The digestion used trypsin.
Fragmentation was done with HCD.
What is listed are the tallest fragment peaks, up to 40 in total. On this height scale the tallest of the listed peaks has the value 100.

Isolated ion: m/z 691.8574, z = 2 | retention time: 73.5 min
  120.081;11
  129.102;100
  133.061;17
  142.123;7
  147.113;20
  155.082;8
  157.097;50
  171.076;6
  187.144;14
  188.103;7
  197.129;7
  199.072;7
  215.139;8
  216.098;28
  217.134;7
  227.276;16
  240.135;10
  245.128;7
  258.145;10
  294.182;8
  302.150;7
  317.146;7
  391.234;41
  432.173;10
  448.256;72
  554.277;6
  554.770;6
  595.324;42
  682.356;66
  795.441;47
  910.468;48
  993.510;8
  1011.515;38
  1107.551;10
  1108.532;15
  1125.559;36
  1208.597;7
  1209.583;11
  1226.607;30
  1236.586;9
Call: (+43.01)-LTNTDLSFGPFK (prob. 80%)
Measured neutral mass: 1381.700 Da
Fragment ions:
mz,ion
147.113,y1
294.182,y2
391.234,y3
448.256,y4
595.324,y5
682.356,y6
795.441,y7
910.468,y8
1011.515,y9
1125.559,y10
1226.607,y11
157.097,b1
258.145,b2
1236.586,b11
993.510,y9-H2O
1107.551,y10-H2O
1108.532,y10-NH3
554.277,y10-H2O++
554.770,y10-NH3++
1208.597,y11-H2O
1209.583,y11-NH3
240.135,b2-H2O
129.102,a1
155.082,internal GP
188.103,internal TN-CO
216.098,internal TN
217.134,internal PF-CO
245.128,internal PF
302.150,internal FGP
317.146,internal TNT
432.173,internal TNTD
120.081,imm(F)